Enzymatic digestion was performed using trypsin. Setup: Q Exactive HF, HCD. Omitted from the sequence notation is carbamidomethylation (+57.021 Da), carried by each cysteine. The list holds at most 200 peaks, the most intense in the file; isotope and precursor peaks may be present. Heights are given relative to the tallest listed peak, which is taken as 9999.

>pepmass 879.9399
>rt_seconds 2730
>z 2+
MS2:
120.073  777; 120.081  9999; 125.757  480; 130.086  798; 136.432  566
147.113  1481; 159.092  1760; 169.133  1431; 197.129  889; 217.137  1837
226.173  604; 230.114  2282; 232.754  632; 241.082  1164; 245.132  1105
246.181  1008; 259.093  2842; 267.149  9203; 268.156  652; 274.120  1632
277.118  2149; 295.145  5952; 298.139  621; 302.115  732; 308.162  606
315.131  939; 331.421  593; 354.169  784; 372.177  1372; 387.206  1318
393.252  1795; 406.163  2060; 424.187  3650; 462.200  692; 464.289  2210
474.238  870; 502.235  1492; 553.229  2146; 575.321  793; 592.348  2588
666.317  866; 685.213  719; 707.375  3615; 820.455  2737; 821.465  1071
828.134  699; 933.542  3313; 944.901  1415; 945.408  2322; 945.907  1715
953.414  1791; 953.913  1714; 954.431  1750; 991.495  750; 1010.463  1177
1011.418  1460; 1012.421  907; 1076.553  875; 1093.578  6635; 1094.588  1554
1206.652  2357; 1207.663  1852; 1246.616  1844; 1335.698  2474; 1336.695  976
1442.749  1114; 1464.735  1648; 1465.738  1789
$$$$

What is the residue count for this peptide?
14 residues long.

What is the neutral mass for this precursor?
Computed: 1757.865 Da. Method: (m/z − 1.00728) × 2.

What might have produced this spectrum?
  FFEEICLLDQAFVK: 99%

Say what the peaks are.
[(120.081, "imm(F)"), (130.086, "y(1)-NH3"), (147.113, "y(1)"), (241.082, "int EE-H2O"), (246.181, "y(2)"), (259.093, "int EE"), (267.149, "a(2)"), (268.156, "a(2) iso1"), (274.120, "int IC"), (277.118, "int FE"), (295.145, "b(2)"), (315.131, "int DQA"), (354.169, "int EEI-H2O"), (372.177, "int EEI"), (387.206, "int ICL"), (393.252, "y(3)"), (406.163, "int FEE"), (424.187, "b(3)"), (462.200, "int DQAF"), (464.289, "y(4)"), (502.235, "int CLLD"), (553.229, "b(4)"), (575.321, "y(5)-NH3"), (592.348, "y(5)"), (666.317, "b(5)"), (707.375, "y(6)"), (820.455, "y(7)"), (821.465, "y(7) iso1"), (933.542, "y(8)"), (1076.553, "y(9)-NH3"), (1093.578, "y(9)"), (1094.588, "y(9) iso1"), (1206.652, "y(10)"), (1207.663, "y(10) iso1"), (1335.698, "y(11)"), (1336.695, "y(11) iso1"), (1464.735, "y(12)"), (1465.738, "y(12) iso1")]